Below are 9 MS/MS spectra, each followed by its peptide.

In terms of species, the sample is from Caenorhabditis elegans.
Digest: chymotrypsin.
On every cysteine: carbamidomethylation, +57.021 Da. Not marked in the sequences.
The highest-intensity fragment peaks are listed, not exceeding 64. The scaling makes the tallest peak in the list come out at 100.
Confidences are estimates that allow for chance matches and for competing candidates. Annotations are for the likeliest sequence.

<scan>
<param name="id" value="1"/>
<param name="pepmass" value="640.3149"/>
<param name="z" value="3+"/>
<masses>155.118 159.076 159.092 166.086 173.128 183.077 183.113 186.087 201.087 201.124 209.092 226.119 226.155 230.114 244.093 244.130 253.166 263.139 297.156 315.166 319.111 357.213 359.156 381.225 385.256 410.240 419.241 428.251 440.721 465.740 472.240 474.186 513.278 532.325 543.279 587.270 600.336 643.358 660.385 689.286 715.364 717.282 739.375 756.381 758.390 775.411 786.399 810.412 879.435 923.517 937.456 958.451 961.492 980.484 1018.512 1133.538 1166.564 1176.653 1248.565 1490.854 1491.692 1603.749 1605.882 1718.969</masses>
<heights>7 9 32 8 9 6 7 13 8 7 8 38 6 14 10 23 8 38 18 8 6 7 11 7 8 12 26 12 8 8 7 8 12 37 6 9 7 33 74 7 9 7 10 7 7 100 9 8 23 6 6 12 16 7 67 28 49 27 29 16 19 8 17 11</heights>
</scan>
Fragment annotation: {"y(1)+": 166.086, "y(2)+": 263.139, "y(3)+": 419.241, "y(4)+": 532.325, "y(5)+": 660.385, "y(6)+": 775.411, "y(7)+": 961.492, "y(8)+": 1018.512, "y(9)+": 1133.538, "y(10)+": 1248.565, "y(12)+": 1491.692, "b(3)+": 315.166, "b(4)+": 428.251, "b(5)+": 543.279, "b(7)+": 786.399, "b(9)+": 958.451, "y(5)-NH3+": 643.358, "y(6)-NH3+": 758.390, "y(7)-H2O++": 472.240, "b(3)-H2O+": 297.156, "b(4)-H2O+": 410.240, "a(2)+": 159.076, "internal DQ": 244.093, "internal DK": 244.130, "internal DKI": 357.213, "internal DKD": 359.156, "internal DKDN(deam)": 474.186, "internal DQLR": 513.278, "immonium W": 159.092}
Suggested sequence: ADKIDKDN(deam)GWDQLRPF (very high, 99%)
Chemical formula: C85H127N23O28
Share of listed intensity explained: 63%
Measured neutral mass: 1917.923 Da

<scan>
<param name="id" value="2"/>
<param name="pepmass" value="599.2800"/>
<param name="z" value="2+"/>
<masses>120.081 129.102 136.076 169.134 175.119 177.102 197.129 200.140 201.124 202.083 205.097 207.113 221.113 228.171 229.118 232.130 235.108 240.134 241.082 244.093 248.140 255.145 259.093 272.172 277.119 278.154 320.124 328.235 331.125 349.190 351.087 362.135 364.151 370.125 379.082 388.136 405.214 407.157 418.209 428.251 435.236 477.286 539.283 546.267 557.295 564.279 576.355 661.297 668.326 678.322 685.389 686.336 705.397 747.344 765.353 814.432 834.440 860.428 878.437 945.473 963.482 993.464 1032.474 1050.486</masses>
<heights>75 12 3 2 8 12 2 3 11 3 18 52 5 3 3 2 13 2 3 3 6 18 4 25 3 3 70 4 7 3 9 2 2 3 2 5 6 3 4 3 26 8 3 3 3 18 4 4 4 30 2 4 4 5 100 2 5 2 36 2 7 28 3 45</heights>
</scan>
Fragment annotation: {"y(1)+": 175.119, "y(2)+": 272.172, "y(3)+": 435.236, "y(4)+": 564.279, "y(5)+": 678.322, "y(6)+": 765.353, "y(7)+": 878.437, "y(8)+": 993.464, "y(9)+": 1050.486, "b(2)+": 205.097, "b(3)+": 320.124, "y(2)-NH3+": 255.145, "y(3)-NH3+": 418.209, "y(4)-H2O+": 546.267, "y(5)-NH3+": 661.297, "y(6)-H2O+": 747.344, "y(7)-H2O+": 860.428, "y(9)-H2O+": 1032.474, "a(2)+": 177.102, "internal LS": 201.124, "internal SN": 202.083, "internal DL": 229.118, "internal NE": 244.093, "internal SNE": 331.125, "internal NEY": 407.157, "immonium F": 120.081, "immonium Y": 136.076}
Suggested sequence: FGDLSNEYPR (very high, 99%)
Chemical formula: C53H76N14O18
Share of listed intensity explained: 74%
Measured neutral mass: 1196.545 Da

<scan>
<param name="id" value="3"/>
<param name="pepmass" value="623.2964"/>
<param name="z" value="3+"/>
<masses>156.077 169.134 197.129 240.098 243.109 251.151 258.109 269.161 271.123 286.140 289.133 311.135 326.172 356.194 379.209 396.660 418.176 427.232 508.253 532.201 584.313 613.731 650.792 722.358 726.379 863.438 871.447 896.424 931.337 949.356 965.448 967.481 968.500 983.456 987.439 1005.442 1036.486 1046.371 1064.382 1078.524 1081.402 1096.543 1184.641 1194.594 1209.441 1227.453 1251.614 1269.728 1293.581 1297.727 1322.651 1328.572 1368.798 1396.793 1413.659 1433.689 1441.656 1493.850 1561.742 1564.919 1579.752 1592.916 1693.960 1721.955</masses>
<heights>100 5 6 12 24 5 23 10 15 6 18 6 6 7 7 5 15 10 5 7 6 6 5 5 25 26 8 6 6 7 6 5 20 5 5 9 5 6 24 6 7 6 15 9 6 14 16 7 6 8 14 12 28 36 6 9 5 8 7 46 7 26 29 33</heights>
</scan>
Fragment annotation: {"y(1)+": 156.077, "y(2)+": 269.161, "y(3)+": 356.194, "y(4)+": 427.232, "y(7)+": 726.379, "y(8)+": 863.438, "y(11)+": 1194.594, "y(12)+": 1251.614, "y(13)+": 1322.651, "y(15)+": 1579.752, "b(2)+": 289.133, "b(3)+": 418.176, "b(9)+": 1005.442, "b(12)+": 1328.572, "b(13)+": 1441.656, "y(2)-H2O+": 251.151, "y(14)-NH3+": 1433.689, "y(15)-H2O+": 1561.742, "b(2)-H2O+": 271.123, "b(9)-H2O+": 987.439, "a(13)+": 1413.659}
Suggested sequence: CKEQAGPSFHGEIASIH (very high, 99%)
Chemical formula: C80H122N24O26S
Share of listed intensity explained: 39%
Measured neutral mass: 1866.867 Da

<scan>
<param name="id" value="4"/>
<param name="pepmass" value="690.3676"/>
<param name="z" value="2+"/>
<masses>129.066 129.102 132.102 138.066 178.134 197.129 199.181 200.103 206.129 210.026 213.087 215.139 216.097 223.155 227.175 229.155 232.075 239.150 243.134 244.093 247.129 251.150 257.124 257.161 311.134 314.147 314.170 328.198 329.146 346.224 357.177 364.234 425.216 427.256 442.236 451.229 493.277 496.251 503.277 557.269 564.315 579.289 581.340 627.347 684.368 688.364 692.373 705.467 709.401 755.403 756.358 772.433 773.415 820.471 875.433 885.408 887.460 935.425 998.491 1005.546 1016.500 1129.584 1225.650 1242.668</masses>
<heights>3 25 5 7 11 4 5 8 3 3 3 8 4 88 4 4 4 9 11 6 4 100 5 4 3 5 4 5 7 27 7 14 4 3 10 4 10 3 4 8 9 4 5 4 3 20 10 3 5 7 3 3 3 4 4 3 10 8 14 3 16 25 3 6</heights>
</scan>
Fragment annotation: {"y(1)+": 132.102, "y(2)+": 247.129, "y(7)+": 688.364, "y(9)+": 887.460, "y(10)+": 1016.500, "y(11)+": 1129.584, "y(12)+": 1242.668, "b(2)+": 251.150, "b(3)+": 364.234, "b(4)+": 493.277, "b(5)+": 564.315, "b(6)+": 692.373, "b(7)+": 820.471, "b(10)+": 1005.546, "b(10)++": 503.277, "y(3)-H2O+": 357.177, "y(10)-H2O+": 998.491, "y(12)-NH3+": 1225.650, "b(3)-H2O+": 346.224, "a(2)+": 223.155, "internal GA": 129.066, "internal LI-CO": 199.181, "internal AQ": 200.103, "internal IE-CO": 215.139, "internal QD-CO": 216.097, "internal LI": 227.175, "internal IE": 243.134, "internal QD": 244.093, "internal GAQ": 257.124, "internal QK": 257.161, "internal EAQ-H2O": 311.134, "internal GGAQ": 314.147, "internal IEA": 314.170, "internal AQK": 328.198, "internal EAQ": 329.146, "internal LIEA": 427.256}
Suggested sequence: HLIEAQKGGAQDL (very high, 99%)
Chemical formula: C59H98N18O20
Share of listed intensity explained: 74%
Measured neutral mass: 1378.721 Da

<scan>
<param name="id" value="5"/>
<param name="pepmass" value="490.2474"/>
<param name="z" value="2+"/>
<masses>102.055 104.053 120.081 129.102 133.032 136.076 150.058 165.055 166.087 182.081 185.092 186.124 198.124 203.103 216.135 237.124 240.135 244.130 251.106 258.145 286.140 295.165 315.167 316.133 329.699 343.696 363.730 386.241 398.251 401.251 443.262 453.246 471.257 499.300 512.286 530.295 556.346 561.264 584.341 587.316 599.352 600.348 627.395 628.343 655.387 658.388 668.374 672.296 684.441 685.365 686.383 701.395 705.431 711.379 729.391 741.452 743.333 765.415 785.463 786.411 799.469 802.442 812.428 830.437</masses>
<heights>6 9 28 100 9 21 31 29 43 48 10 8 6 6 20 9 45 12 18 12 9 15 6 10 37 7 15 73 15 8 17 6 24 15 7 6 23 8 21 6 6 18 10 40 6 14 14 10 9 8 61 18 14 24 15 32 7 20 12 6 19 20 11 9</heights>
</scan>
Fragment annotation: {"y(1)+": 150.058, "y(2)+": 251.106, "b(3)+": 398.251, "b(4)+": 499.300, "b(5)+": 628.343, "b(6)+": 729.391, "b(7)+": 830.437, "b(6)-H2O+": 711.379, "b(7)-H2O+": 812.428, "a(5)+": 600.348, "a(6)+": 701.395, "a(7)+": 802.442, "immonium E": 102.055, "immonium M": 104.053}
Suggested sequence: RIQTETTM (very high, 99%)
Chemical formula: C39H70N12O15S
Share of listed intensity explained: 21%
Measured neutral mass: 978.480 Da

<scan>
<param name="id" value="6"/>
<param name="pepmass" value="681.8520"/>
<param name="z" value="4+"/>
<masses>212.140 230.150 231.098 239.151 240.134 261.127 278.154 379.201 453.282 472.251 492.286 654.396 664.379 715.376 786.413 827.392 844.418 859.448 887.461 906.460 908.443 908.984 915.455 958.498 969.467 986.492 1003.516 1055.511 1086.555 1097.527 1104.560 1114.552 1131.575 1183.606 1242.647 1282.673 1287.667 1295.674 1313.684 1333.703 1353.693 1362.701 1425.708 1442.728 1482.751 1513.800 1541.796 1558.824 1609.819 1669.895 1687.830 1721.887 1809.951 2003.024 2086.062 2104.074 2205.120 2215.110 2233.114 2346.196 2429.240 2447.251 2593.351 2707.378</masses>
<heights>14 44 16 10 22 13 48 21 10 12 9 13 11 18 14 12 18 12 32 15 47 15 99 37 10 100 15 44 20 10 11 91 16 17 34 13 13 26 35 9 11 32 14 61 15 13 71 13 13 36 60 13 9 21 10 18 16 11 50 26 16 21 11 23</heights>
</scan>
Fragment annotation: {"y(2)+": 278.154, "y(3)+": 379.201, "y(4)+": 492.286, "y(8)+": 908.443, "y(9)+": 1055.511, "y(10)+": 1183.606, "y(11)+": 1282.673, "y(13)+": 1482.751, "y(16)+": 1809.951, "b(2)+": 230.150, "b(6)+": 715.376, "b(7)+": 844.418, "b(8)+": 915.455, "b(9)+": 986.492, "b(10)+": 1114.552, "b(11)+": 1242.647, "b(12)+": 1313.684, "b(13)+": 1442.728, "b(14)+": 1541.796, "b(15)+": 1669.895, "b(16)++": 908.984, "b(18)+": 2003.024, "b(19)+": 2104.074, "b(20)+": 2233.114, "b(21)+": 2346.196, "b(22)+": 2447.251, "y(2)-NH3+": 261.127, "y(15)-NH3+": 1721.887, "b(2)-H2O+": 212.140, "b(7)-NH3+": 827.392, "b(9)-NH3+": 969.467, "b(10)-NH3+": 1097.527, "b(12)-H2O+": 1295.674, "b(13)-NH3+": 1425.708, "b(19)-H2O+": 2086.062, "b(20)-H2O+": 2215.110, "b(22)-H2O+": 2429.240, "a(8)+": 887.461, "a(9)+": 958.498, "a(10)+": 1086.555, "a(14)+": 1513.800, "a(20)+": 2205.120, "precursor++": 1362.701, "internal ET": 231.098}
Suggested sequence: KTREEAEAAQKAEVKFGETELTKM (very high, 99%)
Chemical formula: C116H194N32O41S
Share of listed intensity explained: 81%
Measured neutral mass: 2723.379 Da

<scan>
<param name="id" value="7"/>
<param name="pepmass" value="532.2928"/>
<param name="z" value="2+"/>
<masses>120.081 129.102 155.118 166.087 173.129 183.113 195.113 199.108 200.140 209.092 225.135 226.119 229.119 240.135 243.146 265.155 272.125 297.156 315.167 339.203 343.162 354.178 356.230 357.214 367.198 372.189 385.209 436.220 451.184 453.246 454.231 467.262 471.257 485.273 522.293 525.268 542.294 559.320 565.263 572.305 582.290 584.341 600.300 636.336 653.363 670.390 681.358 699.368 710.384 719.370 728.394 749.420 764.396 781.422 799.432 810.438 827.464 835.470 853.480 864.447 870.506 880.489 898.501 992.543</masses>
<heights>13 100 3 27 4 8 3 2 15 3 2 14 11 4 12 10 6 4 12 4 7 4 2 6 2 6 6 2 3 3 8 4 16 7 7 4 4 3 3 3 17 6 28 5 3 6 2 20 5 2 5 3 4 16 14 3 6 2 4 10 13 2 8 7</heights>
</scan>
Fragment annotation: {"y(1)+": 166.087, "y(2)+": 265.155, "y(4)+": 522.293, "y(5)+": 636.336, "y(6)+": 749.420, "y(7)+": 864.447, "y(8)+": 992.543, "b(2)+": 200.140, "b(3)+": 315.167, "b(5)+": 542.294, "b(6)+": 670.390, "b(7)+": 799.432, "b(8)+": 898.501, "b(2)-NH3+": 183.113, "b(3)-H2O+": 297.156, "b(5)-NH3+": 525.268, "b(6)-NH3+": 653.363, "b(7)-H2O+": 781.422, "b(8)-H2O+": 880.489, "a(8)+": 870.506, "internal DLN": 343.162, "internal NKE-H2O": 354.178, "internal LNK": 356.230, "internal KDL": 357.214, "internal NKE": 372.189, "internal KDLN": 471.257, "internal LNKE": 485.273, "immonium F": 120.081}
Suggested sequence: AKDLNKEVF (very high, 99%)
Chemical formula: C48H78N12O15
Share of listed intensity explained: 44%
Measured neutral mass: 1062.571 Da

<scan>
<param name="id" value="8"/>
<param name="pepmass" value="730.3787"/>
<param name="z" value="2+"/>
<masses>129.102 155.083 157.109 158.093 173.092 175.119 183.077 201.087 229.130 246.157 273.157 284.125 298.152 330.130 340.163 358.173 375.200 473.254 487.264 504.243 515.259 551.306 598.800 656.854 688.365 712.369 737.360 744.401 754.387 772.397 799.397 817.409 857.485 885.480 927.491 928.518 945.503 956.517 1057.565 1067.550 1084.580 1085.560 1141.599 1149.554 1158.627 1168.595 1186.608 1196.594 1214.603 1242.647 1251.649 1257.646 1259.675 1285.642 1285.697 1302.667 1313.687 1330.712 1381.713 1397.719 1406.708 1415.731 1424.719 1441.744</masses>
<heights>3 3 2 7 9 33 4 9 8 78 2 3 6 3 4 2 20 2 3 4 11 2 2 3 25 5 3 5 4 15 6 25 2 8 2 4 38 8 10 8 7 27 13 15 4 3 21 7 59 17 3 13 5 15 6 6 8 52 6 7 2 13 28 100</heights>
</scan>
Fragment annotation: {"y(1)+": 175.119, "y(2)+": 246.157, "y(3)+": 375.200, "y(4)+": 504.243, "y(6)+": 688.365, "y(7)+": 817.409, "y(8)+": 945.503, "y(8)++": 473.254, "y(9)++": 551.306, "y(10)+": 1158.627, "y(11)+": 1259.675, "y(12)+": 1330.712, "b(2)+": 201.087, "b(5)+": 515.259, "b(7)+": 772.397, "b(8)+": 885.480, "b(9)+": 956.517, "b(10)+": 1085.560, "b(11)+": 1214.603, "b(12)+": 1285.642, "y(1)-H2O+": 157.109, "y(1)-NH3+": 158.093, "y(2)-NH3+": 229.130, "y(3)-NH3+": 358.173, "y(7)-H2O+": 799.397, "y(8)-H2O+": 927.491, "y(9)-NH3+": 1084.580, "y(10)-NH3+": 1141.599, "y(11)-NH3+": 1242.647, "y(12)-NH3+": 1313.687, "y(12)-H2O++": 656.854, "b(2)-H2O+": 183.077, "b(3)-H2O+": 284.125, "b(7)-H2O+": 754.387, "b(10)-H2O+": 1067.550, "b(11)-H2O+": 1196.594, "b(11)-H2O++": 598.800, "a(2)+": 173.092, "a(5)+": 487.264, "a(7)+": 744.401, "a(8)+": 857.485, "a(9)+": 928.518, "a(10)+": 1057.565, "a(11)+": 1186.608, "a(12)+": 1257.646, "internal AEE": 330.130}
Suggested sequence: EATGRKEIAEEAR (very high, 99%)
Chemical formula: C59H102N20O23
Share of listed intensity explained: 74%
Measured neutral mass: 1458.743 Da

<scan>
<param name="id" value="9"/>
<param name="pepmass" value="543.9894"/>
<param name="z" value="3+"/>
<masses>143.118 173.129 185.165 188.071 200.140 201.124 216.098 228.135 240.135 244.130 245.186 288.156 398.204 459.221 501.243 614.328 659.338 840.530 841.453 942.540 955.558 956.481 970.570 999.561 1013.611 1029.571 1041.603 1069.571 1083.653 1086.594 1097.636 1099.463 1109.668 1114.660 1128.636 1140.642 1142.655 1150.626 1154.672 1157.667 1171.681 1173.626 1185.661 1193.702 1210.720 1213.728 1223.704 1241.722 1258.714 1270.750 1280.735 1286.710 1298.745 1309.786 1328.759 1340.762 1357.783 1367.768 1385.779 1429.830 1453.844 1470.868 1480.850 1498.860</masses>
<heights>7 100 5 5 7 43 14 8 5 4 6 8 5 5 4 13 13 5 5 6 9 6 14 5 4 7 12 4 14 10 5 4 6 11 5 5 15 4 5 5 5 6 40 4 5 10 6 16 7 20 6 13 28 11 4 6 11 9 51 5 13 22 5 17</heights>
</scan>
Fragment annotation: {"y(2)+": 245.186, "y(13)+": 1429.830, "b(2)+": 201.124, "b(3)+": 288.156, "b(6)+": 659.338, "b(9)+": 1029.571, "b(10)+": 1142.655, "b(11)+": 1241.722, "b(12)+": 1328.759, "b(13)+": 1385.779, "b(14)+": 1498.860, "b(4)-H2O+": 398.204, "b(11)-H2O+": 1223.704, "b(13)-H2O+": 1367.768, "b(14)-H2O+": 1480.850, "a(2)+": 173.129, "a(10)+": 1114.660, "a(11)+": 1213.728, "a(13)+": 1357.783, "a(14)+": 1470.868, "internal NL-CO": 200.140, "internal SQ": 216.098, "internal NL": 228.135, "internal KD": 244.130, "internal SQKD": 459.221}
Suggested sequence: SLSQKDKKNLVSGIL (very high, 99%)
Chemical formula: C71H128N20O23
Share of listed intensity explained: 54%
Measured neutral mass: 1628.946 Da